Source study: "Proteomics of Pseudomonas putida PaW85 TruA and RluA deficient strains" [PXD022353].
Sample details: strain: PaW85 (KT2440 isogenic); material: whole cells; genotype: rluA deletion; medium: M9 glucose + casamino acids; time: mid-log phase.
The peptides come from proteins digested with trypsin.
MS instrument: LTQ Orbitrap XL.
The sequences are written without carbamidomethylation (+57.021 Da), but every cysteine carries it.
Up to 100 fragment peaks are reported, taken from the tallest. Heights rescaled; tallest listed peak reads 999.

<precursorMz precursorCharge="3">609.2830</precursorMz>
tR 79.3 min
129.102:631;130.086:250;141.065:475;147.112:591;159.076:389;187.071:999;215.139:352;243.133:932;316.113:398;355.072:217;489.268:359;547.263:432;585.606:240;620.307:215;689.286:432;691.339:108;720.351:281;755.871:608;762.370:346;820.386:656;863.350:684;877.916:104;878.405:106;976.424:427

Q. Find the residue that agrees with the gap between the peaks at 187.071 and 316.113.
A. Gap of 129.042 observed, consistent with residue mass 129.043 for glutamate (E).

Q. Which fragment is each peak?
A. 129.10 [y1-H2O]; 130.09 [y1-NH3]; 147.11 [y1]; 159.08 [a2]; 187.07 [b2]; 316.11 [b3]; 489.27 [y5]; 547.26 [y15+++]; 585.61 [y16+++]; 620.31 [y6]; 689.29 [b6-NH3]; 691.34 [y7]; 720.35 [y13++]; 755.87 [y14++]; 820.39 [y15++]; 877.92 [y16++]

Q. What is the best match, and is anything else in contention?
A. ADEAYRKADDAMAAAQ[Deamidated]K
ID confidence: 95%